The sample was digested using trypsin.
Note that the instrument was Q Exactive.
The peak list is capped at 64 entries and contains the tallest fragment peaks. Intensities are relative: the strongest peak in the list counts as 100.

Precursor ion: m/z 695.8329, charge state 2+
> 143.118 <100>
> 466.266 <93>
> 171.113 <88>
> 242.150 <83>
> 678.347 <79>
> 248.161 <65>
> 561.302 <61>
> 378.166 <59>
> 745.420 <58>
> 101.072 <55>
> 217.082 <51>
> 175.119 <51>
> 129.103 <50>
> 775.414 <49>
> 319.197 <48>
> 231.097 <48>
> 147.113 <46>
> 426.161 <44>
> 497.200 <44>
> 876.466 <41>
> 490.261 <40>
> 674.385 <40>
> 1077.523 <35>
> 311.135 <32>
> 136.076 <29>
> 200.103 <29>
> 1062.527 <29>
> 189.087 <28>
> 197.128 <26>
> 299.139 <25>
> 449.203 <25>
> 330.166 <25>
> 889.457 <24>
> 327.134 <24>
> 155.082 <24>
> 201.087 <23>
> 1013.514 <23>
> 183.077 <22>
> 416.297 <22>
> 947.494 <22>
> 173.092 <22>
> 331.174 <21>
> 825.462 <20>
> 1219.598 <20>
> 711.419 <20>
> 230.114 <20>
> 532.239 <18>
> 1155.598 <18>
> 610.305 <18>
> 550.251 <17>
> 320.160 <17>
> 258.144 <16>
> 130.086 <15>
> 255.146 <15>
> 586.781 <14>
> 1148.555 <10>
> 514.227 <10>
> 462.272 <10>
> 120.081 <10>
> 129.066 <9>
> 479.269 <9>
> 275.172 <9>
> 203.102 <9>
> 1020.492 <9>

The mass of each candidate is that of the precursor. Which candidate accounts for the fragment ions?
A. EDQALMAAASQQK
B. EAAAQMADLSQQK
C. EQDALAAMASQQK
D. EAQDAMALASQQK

EAQDAMALASQQK, choice D.

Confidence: 0.99
Fragment assignments: 101.072 immonium Q; 129.103 y1-18; 130.086 y1-17; 147.113 y1; 173.092 a2; 183.077 b2-18; 201.087 b2; 258.144 y2-17; 275.172 y2; 311.135 b3-18; 426.161 b4-18; 490.261 y4; 497.200 b5-18; 561.302 y5; 586.781 y11-18^2; 674.385 y6; 745.420 y7; 876.466 y8; 947.494 y9; 1062.527 y10
Looks chimeric with: AVAAGMNPM(ox)DLKR [z=2] - 171.113 b2; 175.119 y1; 242.150 b3; 416.297 y3; 775.414 y6; 889.457 y7; 1020.492 y8; 1077.523 y9; 1148.555 y10; 1219.598 y11